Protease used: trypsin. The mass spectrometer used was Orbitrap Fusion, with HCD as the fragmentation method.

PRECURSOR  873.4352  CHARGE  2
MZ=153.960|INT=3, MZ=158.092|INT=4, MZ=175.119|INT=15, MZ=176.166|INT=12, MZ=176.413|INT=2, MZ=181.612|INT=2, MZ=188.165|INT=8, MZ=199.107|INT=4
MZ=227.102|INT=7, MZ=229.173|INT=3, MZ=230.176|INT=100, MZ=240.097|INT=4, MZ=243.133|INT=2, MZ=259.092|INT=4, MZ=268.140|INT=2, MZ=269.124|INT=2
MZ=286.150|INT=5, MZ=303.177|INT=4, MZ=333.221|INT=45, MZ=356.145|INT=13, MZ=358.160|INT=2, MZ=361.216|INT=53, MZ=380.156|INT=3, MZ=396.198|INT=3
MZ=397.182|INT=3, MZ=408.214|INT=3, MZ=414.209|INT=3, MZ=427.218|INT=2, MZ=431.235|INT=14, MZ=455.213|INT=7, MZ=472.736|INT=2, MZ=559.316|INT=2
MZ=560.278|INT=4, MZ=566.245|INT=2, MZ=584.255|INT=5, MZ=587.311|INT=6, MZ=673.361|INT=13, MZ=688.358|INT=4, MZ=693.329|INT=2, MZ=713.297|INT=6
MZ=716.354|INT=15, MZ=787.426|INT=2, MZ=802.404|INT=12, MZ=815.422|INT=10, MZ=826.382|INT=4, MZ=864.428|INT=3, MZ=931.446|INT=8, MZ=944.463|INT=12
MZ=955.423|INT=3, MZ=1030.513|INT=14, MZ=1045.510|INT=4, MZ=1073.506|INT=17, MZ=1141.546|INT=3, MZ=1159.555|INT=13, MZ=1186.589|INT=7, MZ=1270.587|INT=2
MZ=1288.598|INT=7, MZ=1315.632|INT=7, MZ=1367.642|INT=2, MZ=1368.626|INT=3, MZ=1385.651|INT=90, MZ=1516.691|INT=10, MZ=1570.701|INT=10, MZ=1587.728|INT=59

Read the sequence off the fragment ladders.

Precursor: m/z 873.4352; charge: 2+; neutral mass: 1744.856 Da.

y-ion series, C-terminus onward, starting at 19.018 (water plus a proton):
y1 175.119: +156.101 = R
y2 303.177: +128.058 = Q
y3 431.235: +128.058 = Q
y4 560.278: +129.043 = E
y5 673.361: +113.083 = L/I
y6 802.404: +129.043 = E
y7 931.446: +129.042 = E
y8 1030.513: +99.067 = V
y9 1159.555: +129.042 = E
y10 1288.598: +129.043 = E
y11 1385.651: +97.053 = P
Delta mass, final y ion to intact peptide (MH+): 360.21 = M with the terminal +229.16

The b-ion series, read from the N-terminus, with a start of 1.007 (one proton):
b ion 716.354: +715.347 = a gap that this step does not resolve
b ion 815.422: +99.068 = V
b ion 944.463: +129.041 = E
b ion 1073.506: +129.043 = E
b ion 1186.589: +113.083 = L/I
b ion 1315.632: +129.043 = E
Whole peptide (MH+, less water) minus the last b ion: 412.22 = a gap that this step does not resolve

matched_peptide = [+229.1629]-MPEEVEELEQQR; calculated_mass = 1744.850 Da. Telling L from I takes more than these masses.

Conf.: 99%
Peak labels: y1-NH3 158.09 | y1 175.12 | internal-PE-CO 199.11 | internal-PE 227.10 | internal-EL 243.13 | internal-EE 259.09 | y2-NH3 286.15 | y2 303.18 | internal-PEE 356.15 | internal-EEV 358.16 | y3-NH3 414.21 | y3 431.24 | internal-PEEV 455.21 | y4 560.28 | internal-PEEVE 584.26 | y5 673.36 | y11(2+) 693.33 | internal-PEEVEE 713.30 | b4 716.35 | y6 802.40 | b5 815.42 | precursor-H2O(2+) 864.43 | y7 931.45 | b6 944.46 | y8 1030.51 | a7 1045.51 | b7 1073.51 | y9-H2O 1141.55 | y9 1159.56 | b8 1186.59 | y10-H2O 1270.59 | y10 1288.60 | b9 1315.63 | y11-H2O 1367.64 | y11-NH3 1368.63 | y11 1385.65